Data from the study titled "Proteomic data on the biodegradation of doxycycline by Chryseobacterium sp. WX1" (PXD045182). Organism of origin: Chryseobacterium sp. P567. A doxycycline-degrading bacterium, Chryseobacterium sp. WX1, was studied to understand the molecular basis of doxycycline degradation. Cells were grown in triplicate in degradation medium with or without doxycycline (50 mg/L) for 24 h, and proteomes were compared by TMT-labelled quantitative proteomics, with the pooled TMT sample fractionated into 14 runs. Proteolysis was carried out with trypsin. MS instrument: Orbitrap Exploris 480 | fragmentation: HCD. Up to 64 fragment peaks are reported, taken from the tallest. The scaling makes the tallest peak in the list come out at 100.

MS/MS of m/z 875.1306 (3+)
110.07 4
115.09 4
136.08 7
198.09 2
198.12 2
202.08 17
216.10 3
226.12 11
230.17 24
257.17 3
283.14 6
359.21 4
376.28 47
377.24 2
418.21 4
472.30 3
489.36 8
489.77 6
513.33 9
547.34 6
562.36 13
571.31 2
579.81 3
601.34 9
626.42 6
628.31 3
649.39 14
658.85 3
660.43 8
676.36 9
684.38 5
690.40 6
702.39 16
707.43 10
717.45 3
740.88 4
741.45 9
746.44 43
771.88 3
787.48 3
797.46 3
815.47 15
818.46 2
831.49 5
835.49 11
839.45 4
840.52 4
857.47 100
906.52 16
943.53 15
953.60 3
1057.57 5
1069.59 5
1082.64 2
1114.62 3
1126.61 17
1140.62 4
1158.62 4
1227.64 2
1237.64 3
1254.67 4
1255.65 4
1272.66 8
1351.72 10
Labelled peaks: no ion series assigned
Possible peptides: unidentified
Measured neutral mass: 2622.370 Da